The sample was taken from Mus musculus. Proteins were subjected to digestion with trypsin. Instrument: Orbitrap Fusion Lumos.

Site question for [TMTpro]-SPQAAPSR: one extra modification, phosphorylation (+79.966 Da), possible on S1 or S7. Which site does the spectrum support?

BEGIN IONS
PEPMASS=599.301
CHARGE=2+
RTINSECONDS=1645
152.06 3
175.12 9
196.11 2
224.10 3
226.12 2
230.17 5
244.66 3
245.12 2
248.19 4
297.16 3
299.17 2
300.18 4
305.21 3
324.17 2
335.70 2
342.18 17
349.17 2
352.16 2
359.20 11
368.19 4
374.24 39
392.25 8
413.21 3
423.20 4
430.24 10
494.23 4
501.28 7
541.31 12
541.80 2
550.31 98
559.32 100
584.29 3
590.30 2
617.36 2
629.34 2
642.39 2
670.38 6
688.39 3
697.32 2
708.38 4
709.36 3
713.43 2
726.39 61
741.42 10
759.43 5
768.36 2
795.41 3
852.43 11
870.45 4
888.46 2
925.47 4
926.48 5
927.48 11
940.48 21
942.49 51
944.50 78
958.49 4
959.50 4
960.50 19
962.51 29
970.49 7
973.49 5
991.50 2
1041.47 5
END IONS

Agreement with y3 at 359.20, y4 at 430.24 and y7 at 726.39 is found for S1 but not for S7. Site = S1; peptide = [TMTpro]-S[Phospho]PQAAPSR.

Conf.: confident, 99%
Fragment matches: parent-H3PO4²⁺ 550.31; y7 726.39; y3-NH3 342.18; y3 359.20; y4 430.24; b5-H3PO4 741.42; y1 175.12; y5 501.28; b4-H3PO4 670.38; internal-PQAA 368.19; y7-H2O 708.38; cleaved tag 305.21; y4-NH3 413.21; internal-PQA 297.16; y7-NH3 709.36; y6 629.34; parent-H2O²⁺ 590.30; y2-NH3 245.12; b4 768.36; b3 697.32